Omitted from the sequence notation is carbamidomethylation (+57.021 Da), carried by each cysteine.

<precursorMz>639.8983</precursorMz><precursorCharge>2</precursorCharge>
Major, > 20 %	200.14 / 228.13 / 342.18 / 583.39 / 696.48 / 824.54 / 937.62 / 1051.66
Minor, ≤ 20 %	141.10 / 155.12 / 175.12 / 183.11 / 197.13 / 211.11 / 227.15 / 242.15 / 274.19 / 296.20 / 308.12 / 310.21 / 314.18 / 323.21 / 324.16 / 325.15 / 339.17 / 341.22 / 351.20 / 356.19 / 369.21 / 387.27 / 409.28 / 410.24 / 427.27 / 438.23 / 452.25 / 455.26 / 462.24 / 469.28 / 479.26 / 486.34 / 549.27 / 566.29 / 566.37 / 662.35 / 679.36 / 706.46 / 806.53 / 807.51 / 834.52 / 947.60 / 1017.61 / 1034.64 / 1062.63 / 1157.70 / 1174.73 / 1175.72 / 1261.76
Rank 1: NLNIQIPVIVR [75%]; or NLNIQLPVIVR [25%]
I/L variants: identical fragment masses.
Assignments (top candidate): 175.12 y1+, 274.19 y2+, 387.27 y3+, 486.34 y4+, 583.39 y5+, 696.48 y6+, 824.54 y7+, 937.62 y8+, 1051.66 y9+, 228.13 b2+, 342.18 b3+, 455.26 b4+, 566.37 y5-NH3+, 807.51 y7-NH3+, 1034.64 y9-NH3+, 211.11 b2-NH3+, 325.15 b3-NH3+, 438.23 b4-NH3+, 566.29 b5-NH3+, 200.14 a2+, 314.18 a3+, 427.27 a4+, 197.13 internal PV, 242.15 internal IQ, 310.21 internal IPV, 341.22 internal LNI, 356.19 internal NIQ, 409.28 internal PVIV, 469.28 internal LNIQ

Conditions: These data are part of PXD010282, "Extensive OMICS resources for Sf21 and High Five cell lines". Organisms in this study: Spodoptera frugiperda and Trichoplusia ni. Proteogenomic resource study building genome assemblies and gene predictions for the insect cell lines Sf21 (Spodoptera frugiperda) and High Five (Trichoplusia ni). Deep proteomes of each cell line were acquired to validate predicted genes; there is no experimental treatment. The sample: strain: High Five; material: cells; extract: tryptic peptides, high pH reversed-phase prefractionated; method: MaxQuant Andromeda peak list, HCD FTMS. The protease used was trypsin. Multiply charged fragments may be listed at their singly charged m/z, since the data were charge-deconvoluted.